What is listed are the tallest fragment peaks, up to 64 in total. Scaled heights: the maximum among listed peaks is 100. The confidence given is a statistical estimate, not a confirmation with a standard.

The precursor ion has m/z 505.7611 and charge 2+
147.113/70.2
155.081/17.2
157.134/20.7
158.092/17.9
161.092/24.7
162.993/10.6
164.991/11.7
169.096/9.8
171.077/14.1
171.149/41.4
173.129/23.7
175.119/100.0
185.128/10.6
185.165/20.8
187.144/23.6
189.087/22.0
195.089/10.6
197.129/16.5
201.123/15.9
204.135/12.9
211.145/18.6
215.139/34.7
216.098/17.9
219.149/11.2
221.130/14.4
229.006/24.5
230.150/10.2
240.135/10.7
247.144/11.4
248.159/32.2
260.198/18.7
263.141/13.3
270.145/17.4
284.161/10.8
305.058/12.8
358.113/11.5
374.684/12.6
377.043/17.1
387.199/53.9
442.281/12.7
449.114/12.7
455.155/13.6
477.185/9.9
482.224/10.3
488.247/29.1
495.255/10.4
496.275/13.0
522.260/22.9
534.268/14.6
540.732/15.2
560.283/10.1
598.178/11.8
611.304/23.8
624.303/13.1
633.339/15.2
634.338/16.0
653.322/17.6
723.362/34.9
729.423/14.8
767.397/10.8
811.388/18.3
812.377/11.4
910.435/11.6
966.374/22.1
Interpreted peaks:
y1: 147.113
y6: 723.362
a2: 161.092
b2: 189.087
b3-H2O: 270.145
b2-H2O: 171.077
y5: 624.303
y4: 495.255
ID: STVVEFSNK (prob. 99%)
Elemental formula: C44H71N11O16 | Matched intensity: 17% | Backbone bonds with an ion: 5 of 8 | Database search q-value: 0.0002 | Protein match: Zinc finger protein 40 (HIVEP1, P15822) | Location: 2033-2041 | Observed mass: 1009.508 Da | Order taken from the database: S1-T2, F6-N8

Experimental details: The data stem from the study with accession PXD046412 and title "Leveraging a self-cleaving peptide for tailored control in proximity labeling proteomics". Species: Homo sapiens. Protein cleavage by trypsin. Instrument used: Q Exactive HF. Charge deconvolution was applied to those fragments whose charge was readable.